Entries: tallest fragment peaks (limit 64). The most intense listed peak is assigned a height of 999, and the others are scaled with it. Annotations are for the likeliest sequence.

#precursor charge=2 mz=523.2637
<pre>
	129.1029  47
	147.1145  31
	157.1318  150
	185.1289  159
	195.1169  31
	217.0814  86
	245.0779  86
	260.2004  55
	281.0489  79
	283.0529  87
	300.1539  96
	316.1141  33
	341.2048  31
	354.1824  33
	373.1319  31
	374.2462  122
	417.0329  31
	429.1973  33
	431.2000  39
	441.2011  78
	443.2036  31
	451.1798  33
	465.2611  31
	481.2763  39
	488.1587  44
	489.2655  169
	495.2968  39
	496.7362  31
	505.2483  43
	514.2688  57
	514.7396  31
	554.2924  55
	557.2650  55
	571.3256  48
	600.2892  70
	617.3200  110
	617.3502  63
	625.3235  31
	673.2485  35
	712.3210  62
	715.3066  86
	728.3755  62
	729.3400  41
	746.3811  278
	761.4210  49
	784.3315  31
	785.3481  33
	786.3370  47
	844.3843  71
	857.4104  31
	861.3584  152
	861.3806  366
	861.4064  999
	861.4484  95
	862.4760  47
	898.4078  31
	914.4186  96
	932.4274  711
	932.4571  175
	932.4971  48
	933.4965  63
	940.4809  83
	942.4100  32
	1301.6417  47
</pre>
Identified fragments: 147.11 y1+ +K; 260.20 y2+ +L; 374.25 y3+ +N; 489.27 y4+ +D; 617.32 y5+ +Q; 746.38 y6+ +E; 861.41 y7+ +D; 431.20 y7++; 932.43 y8+ +A; 185.13 b2+ +LA; 300.15 b3+ +D; 429.20 b4+ +E; 557.27 b5+ +Q; 786.34 b7+ +DN; 129.10 y1-H2O+; 600.29 y5-NH3+; 728.38 y6-H2O+; 729.34 y6-NH3+; 844.38 y7-NH3+; 914.42 y8-H2O+; 157.13 a2+; 514.27 p-H2O++; 514.74 p-NH3++; 217.08 internal-DE-CO; 245.08 internal-DE; 316.11 internal-ADE
Rank 1: LADEQDNLK (confident)
Modifications: none
Bond coverage: 8 of 8
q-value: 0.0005
Residues whose order the peaks leave open: none

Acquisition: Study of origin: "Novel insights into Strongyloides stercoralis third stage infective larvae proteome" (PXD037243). Sample origin: Strongyloides stercoralis. Recorded for this sample: material: infective third-stage larvae (iL3); time: 3 days agar plate culture; extract: RapiGest SF in TEAB lysate, tryptic digest. Protease: trypsin. Acquired on TripleTOF 5600.